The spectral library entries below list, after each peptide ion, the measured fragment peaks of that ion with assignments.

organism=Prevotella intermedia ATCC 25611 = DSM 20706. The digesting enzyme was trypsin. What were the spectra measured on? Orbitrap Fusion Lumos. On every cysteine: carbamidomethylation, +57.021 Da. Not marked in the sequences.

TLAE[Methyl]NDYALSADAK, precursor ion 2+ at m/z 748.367
101.071	3	?
110.071	2	?
116.070	7	?
129.102	5	y1-H2O
130.086	2	y1-NH3
136.075	6	imm. Y
142.122	2	?
143.118	3	?
147.113	6	y1
155.081	4	?
157.133	2	int LA-CO
169.133	2	?
178.245	3	?
185.128	2	int LA
187.107	16	int AE[Methyl]-CO
187.144	100	a2
201.122	1	y2-NH3
213.086	1	?
215.102	14	int AE[Methyl]
215.139	58	b2
218.150	17	y2
230.077	3	int ND
235.108	1	int YA
250.118	4	?
258.108	3	int E[Methyl]N
268.165	4	b3-H2O
274.103	3	int SAD
278.113	3	?
279.097	1	int DY
286.176	27	b3
310.176	1	?
329.146	2	int AE[Methyl]N
333.177	9	y3
341.108	2	?
345.140	2	int SADA
350.135	3	int DYA
355.124	2	int E[Methyl]ND-H2O
355.197	1	?
373.135	3	int E[Methyl]ND
387.188	2	y4-NH3
393.140	4	int NDY
397.207	1	?
401.240	3	a4
404.214	9	y4
407.156	3	?
429.234	2	b4
440.212	1	?
444.173	6	int AE[Methyl]ND
447.150	2	?
458.224	2	?
464.178	4	int NDYA
473.237	1	y5-H2O
490.193	1	?
491.246	34	y5
504.170	1	?
518.187	1	?
526.249	1	b5-NH3
562.214	3	?
577.262	2	?
579.242	2	?
589.222	1	?
590.209	2	?
596.778	2	y11-H2O++
597.278	3	y11-H2O++ iso1
604.330	21	y6
607.235	4	?
621.285	1	?
633.248	1	?
641.280	3	b6-NH3
661.248	2	?
675.304	1	?
675.367	26	y7
678.273	2	?
720.321	1	?
736.310	1	?
739.861	1	?
764.367	2	?
791.358	1	?
804.346	1	b7-NH3
829.372	6	?
838.430	20	y8
893.424	1	?
953.456	17	y9
989.515	1	?
992.432	3	?
1049.494	1	y10-H2O
1050.475	4	y10-NH3
1064.457	1	?
1067.499	32	y10
1078.474	1	?
1178.530	1	?
1192.545	1	y11-H2O
1194.538	3	?
1210.557	14	y11
1211.559	16	y11 iso1
1220.535	2	?
1263.575	1	y12-H2O
1264.573	3	y12-NH3
1281.593	25	y12
1282.596	29	y12 iso1
Reliability: fairly high

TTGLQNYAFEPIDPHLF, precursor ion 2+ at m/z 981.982
120.704	6	?
124.154	6	?
178.248	25	?
227.018	7	?
235.118	80	int PH
242.113	14	b3-H2O
260.123	21	b3
286.496	8	?
345.212	11	?
348.203	18	int PHL
389.144	11	?
410.686	9	?
416.229	16	y3
513.281	100	y4
538.204	9	?
560.281	16	int PIDPH
588.186	12	?
598.284	14	b6-NH3
628.310	12	y5
673.364	18	int PIDPHL
838.446	43	y7
949.473	15	y8-H2O
967.478	16	y8
1114.557	16	y9
1185.587	24	y10
1462.697	13	y12
1614.371	9	?
1616.291	9	?
Reliability: high